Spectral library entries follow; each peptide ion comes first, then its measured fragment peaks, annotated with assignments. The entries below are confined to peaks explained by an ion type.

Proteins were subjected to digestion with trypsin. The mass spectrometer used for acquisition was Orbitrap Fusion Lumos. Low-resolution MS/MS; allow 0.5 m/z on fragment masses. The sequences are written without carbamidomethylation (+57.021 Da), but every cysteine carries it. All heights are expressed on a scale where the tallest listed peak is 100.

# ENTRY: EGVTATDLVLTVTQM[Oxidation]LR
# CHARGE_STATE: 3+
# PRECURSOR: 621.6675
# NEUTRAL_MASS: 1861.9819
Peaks
187.2; 10 = b2 / 288.2; 10 = y2
332.8; 8 = y5 2+ / 369.2; 13 = b4-H2O
435.3; 9 = y3 / 440.3; 8 = b5-H2O
458.2; 7 = b5 / 500.3; 12 = b10 2+
541.3; 7 = b6-H2O / 563.3; 27 = y4
600.4; 33 = b12 2+ / 656.3; 18 = b7-H2O
664.4; 98 = y5 / 674.4; 18 = b7
763.5; 57 = y6 / 769.4; 38 = b8-H2O
780.5; 7 = y14-H2O 2+ / 787.4; 36 = b8
864.5; 100 = y7 / 868.4; 23 = b9-H2O
886.4; 33 = b9 / 977.6; 63 = y8
1076.7; 11 = y9 / 1082.7; 12 = b11-H2O
END
Conf.: firm, 99%